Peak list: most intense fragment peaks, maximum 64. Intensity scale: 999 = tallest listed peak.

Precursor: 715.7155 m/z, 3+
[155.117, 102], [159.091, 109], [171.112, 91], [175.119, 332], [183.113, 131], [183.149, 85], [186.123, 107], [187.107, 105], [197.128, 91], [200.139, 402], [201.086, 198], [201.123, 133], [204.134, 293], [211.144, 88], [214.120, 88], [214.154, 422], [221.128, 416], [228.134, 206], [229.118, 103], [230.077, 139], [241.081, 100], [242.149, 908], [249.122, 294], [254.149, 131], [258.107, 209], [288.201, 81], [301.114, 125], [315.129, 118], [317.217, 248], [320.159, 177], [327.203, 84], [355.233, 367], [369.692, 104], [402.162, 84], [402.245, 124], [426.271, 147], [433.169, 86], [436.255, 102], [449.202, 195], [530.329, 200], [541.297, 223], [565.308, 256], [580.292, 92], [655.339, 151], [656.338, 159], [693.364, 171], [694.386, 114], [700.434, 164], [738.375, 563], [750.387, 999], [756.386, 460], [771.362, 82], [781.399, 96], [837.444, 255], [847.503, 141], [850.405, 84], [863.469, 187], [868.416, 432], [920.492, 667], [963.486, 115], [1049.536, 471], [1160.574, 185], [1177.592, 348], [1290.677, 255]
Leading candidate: [Carbamidomethyl]-IAIADNTVIQEGLGQYNIR
Confidence: very likely, 90%
Also possible: n/a
Mods: carbamidomethylation on the N-terminus | Theoretical neutral mass: 2144.1226 Da | Error: +1.0 ppm | Protein's organism: Phaeodactylum tricornutum
Identified fragments: b1+ (171.11), y1+ (175.12), TV-H2O internal (183.11), NI-CO internal (200.14), TV internal (201.12), a2+ (214.15), NI internal (228.13), DN internal (230.08), b2+ (242.15), QE internal (258.11), y2+ (288.20), ADN internal (301.11), QEG internal (315.13), b3+ (355.23), ADNT internal (402.16), y3+ (402.25), b4+ (426.27), b5+ (541.30), y4+ (565.31), y10-H2O++ (580.29), b6+ (655.34), y5+ (693.36), b7-H2O+ (738.38), y6+ (750.39), b7+ (756.39), b8-H2O+ (837.44), y7+ (863.47), y8+ (920.49), y9+ (1049.54), y10-NH3+ (1160.57), y10+ (1177.59), y11+ (1290.68)

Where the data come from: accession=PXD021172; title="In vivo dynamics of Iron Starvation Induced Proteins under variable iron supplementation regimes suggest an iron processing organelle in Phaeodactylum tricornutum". The sample was obtained from Phaeodactylum tricornutum. Recorded for this sample: material: cells. The peptides result from digestion with trypsin. The mass spectrometer was Q Exactive Plus.